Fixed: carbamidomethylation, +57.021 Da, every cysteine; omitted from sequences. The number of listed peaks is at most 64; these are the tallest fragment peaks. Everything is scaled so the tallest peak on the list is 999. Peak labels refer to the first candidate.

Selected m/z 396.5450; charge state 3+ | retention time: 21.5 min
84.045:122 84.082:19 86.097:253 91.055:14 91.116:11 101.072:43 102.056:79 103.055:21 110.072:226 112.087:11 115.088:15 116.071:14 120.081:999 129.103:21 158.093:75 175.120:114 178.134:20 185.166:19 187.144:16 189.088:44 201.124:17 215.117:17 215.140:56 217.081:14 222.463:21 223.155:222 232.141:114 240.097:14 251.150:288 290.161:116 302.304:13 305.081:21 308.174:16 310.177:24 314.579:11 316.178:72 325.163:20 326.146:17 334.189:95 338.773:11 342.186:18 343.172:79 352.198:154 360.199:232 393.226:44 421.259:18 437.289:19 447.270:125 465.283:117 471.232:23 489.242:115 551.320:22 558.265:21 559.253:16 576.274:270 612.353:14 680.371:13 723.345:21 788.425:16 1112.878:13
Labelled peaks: [(175.120, "y1"), (232.141, "y2"), (360.199, "y3"), (489.242, "y4"), (576.274, "y5"), (723.345, "y6"), (251.150, "b2"), (352.198, "b3"), (465.283, "b4"), (612.353, "b5"), (158.093, "y1-NH3"), (215.117, "y2-NH3"), (342.186, "y3-H2O"), (343.172, "y3-NH3"), (471.232, "y4-H2O"), (558.265, "y5-H2O"), (559.253, "y5-NH3"), (334.189, "b3-H2O"), (447.270, "b4-H2O"), (223.155, "a2"), (437.289, "a4"), (187.144, "internal IT-CO"), (189.088, "internal SE-CO"), (215.140, "internal IT"), (217.081, "internal SE"), (84.045, "immonium E-H2O"), (86.097, "immonium L/I"), (101.072, "immonium Q"), (102.056, "immonium E"), (110.072, "immonium H"), (112.087, "immonium R-NH3"), (120.081, "immonium F")]
Candidate: HITIFSEQGR
Match confidence: 99%
Next best: none in contention
Modified residues: none
Formula: C52H82N16O16
Error: +3.1 ppm
Intensity explained: 86%
Cleavages seen: 8 of 9
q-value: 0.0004
Protein: Proteasome alpha-type subunits domain-containing protein (SMACR_05500, A0A8S9A1W0)
Position in protein: 10-19
Neutral mass: 1186.613 Da
Order not fixed by the main ion series: H1-I2

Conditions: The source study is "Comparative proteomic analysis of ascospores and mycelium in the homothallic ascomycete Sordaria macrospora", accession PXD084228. The sample material stems from Sordaria macrospora. Mycelium (liquid SWG, 4 days) or ascospores (solid SWG, 9-12 days) ground in liquid nitrogen, lysed; 12% SDS-PAGE lanes cut into 6 slices, in-gel digestion, C18 STAGE tips; nanoLC C18 on Q Exactive HF, data-dependent top-10 HCD. The enzyme used for digestion was trypsin. Setup: Q Exactive HF, HCD.